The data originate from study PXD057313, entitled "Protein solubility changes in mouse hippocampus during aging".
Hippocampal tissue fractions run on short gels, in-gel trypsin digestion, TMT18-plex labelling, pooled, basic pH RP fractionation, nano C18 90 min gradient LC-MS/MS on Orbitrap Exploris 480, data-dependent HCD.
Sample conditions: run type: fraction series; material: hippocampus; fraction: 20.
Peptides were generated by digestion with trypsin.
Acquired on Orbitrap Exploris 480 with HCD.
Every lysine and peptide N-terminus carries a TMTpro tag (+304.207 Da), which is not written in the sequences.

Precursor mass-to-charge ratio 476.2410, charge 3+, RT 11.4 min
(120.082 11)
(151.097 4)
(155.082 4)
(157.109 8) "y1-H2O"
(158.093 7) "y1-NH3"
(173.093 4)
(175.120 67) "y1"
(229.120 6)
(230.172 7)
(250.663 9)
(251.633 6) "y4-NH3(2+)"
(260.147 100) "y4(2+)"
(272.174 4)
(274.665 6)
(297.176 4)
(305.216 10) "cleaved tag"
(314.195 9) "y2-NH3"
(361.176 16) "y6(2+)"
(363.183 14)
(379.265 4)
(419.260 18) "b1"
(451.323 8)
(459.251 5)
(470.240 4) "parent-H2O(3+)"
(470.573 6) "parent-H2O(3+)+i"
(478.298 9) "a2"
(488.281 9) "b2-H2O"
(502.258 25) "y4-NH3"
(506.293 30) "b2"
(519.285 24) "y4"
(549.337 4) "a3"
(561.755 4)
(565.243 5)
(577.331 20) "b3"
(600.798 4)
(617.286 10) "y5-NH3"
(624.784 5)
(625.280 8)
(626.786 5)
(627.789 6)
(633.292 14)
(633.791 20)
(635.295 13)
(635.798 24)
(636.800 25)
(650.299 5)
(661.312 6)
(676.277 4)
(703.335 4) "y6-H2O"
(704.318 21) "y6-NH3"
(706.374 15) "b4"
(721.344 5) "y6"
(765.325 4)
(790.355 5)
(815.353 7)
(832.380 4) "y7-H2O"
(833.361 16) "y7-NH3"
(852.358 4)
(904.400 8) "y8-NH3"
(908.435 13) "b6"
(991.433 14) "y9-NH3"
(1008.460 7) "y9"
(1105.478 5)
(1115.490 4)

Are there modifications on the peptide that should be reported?
No reportable modification.

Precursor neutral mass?
Using (m/z − 1.00728) × 3, the mass is 1425.701 Da.

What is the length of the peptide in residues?
A total of 10 residues.

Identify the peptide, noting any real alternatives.
NSAESDGMRR
Confidence in the match: 0.98
Close rivals: nothing close

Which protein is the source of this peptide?
Xaa-Pro aminopeptidase 1 (Xpnpep1, Q6P1B1), residues 323 to 332.